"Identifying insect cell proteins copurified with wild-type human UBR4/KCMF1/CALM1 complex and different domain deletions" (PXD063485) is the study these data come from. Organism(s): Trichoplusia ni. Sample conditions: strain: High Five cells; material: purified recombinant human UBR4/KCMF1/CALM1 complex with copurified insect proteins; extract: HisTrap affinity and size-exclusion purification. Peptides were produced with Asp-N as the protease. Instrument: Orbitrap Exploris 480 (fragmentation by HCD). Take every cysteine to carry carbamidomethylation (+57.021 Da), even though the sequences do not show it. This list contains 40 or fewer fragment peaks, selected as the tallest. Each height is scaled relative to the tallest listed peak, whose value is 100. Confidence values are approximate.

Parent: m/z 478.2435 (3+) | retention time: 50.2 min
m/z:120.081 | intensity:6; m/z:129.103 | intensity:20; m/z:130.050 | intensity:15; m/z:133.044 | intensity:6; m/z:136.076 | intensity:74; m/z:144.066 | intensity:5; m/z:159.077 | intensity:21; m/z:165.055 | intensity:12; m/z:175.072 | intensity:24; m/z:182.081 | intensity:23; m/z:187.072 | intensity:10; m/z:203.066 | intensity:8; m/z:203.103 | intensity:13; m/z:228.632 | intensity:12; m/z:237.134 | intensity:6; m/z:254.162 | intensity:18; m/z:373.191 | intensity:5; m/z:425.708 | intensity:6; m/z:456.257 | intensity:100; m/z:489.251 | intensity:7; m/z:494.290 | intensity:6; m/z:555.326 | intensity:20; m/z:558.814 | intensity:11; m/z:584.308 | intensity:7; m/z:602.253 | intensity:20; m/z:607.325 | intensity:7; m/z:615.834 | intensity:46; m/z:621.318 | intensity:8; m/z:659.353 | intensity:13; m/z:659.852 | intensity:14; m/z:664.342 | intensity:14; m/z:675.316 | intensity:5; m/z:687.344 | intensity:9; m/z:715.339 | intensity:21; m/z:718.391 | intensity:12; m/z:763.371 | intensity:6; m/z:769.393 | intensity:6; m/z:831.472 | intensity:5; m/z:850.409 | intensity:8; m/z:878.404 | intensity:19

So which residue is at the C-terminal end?
Serine, i.e. S.

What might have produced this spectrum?
#1 DSNERIYVPRPS (almost certain)

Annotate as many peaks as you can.
imm Y (136.076) | a2 (175.072) | b2 (203.066) | y2 (203.103) | y4(2+) (228.632) | PR internal (254.162) | y4 (456.257) | y8(2+) (494.290) | y5 (555.326) | y9(2+) (558.814) | b5 (602.253) | y10-17(2+) (607.325) | y10(2+) (615.834) | y11(2+) (659.353) | y11(2+) M+1 (659.852) | b11(2+) (664.342) | a6 (687.344) | b6 (715.339) | y6 (718.391) | y7 (831.472) | a7 (850.409) | b7 (878.404)